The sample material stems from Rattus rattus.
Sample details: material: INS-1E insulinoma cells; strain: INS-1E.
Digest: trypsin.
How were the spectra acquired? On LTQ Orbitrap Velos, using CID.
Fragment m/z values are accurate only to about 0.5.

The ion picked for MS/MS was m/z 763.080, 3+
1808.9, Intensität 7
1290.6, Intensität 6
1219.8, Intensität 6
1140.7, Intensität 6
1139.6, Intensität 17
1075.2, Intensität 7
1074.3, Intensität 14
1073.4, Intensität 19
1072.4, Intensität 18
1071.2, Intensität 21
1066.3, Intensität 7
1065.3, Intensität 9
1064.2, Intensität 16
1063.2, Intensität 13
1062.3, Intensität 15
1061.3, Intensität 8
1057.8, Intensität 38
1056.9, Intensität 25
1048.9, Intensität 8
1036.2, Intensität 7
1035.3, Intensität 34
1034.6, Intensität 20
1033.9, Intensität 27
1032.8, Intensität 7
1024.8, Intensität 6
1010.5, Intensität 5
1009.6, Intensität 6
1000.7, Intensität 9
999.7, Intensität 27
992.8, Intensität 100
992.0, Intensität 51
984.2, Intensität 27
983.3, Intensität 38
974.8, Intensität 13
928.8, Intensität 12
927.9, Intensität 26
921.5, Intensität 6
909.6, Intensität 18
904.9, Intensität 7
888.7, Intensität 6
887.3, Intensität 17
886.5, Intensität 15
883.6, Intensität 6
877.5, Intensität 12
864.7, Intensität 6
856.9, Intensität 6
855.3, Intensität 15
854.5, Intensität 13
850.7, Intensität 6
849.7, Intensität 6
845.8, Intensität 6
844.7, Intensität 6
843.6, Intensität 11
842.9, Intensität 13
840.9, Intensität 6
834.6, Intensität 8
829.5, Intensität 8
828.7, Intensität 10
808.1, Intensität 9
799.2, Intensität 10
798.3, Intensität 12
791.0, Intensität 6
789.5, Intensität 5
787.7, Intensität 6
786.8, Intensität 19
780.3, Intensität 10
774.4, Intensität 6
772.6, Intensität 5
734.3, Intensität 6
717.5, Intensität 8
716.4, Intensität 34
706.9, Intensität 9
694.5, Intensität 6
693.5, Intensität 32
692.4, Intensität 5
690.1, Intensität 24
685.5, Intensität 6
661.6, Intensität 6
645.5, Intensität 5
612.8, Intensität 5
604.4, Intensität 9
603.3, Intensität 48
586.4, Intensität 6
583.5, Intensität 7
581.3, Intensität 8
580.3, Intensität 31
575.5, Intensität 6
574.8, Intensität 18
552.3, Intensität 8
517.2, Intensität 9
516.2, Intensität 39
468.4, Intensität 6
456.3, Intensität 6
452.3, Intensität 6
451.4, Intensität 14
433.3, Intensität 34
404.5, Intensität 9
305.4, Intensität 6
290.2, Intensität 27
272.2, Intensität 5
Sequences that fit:
* (+304.21)-QFLSETEK(+304.21)LSPEDR | 0.99
Modified residues: an iTRAQ 8-plex tag on the N-terminus and an iTRAQ 8-plex tag on K8
Formula: C86[13C]14H163N25[15N]2O33
Monoisotopic mass: 2286.2317 Da
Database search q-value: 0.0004
Precursor neutral mass: 2286.218 Da
Stretches of unproven order: S4-E5, T6-E7, P11-E12
Fragment ions:
m/z 603.3: y5
m/z 516.2: y4
m/z 433.3: b1
m/z 716.4: y6
m/z 693.5: b3
m/z 580.3: b2
m/z 999.7: b12^2
m/z 290.2: y2
m/z 927.9: y13^2
m/z 1056.9: b13^2
m/z 690.1: y9^2
m/z 786.8: b8^2
m/z 574.8: y7^2
m/z 909.6: b5
m/z 1139.6: b7
m/z 886.5: b10^2
m/z 854.5: y12^2
m/z 842.9: b9^2
m/z 798.3: y11^2
m/z 877.5: b10-H2O^2
m/z 604.4: y5+i
m/z 517.2: y4+i
m/z 581.3: b2+i
m/z 552.3: a2
m/z 717.5: y6+i
m/z 1140.7: b7+i
m/z 694.5: b3+i
m/z 272.2: y2-H2O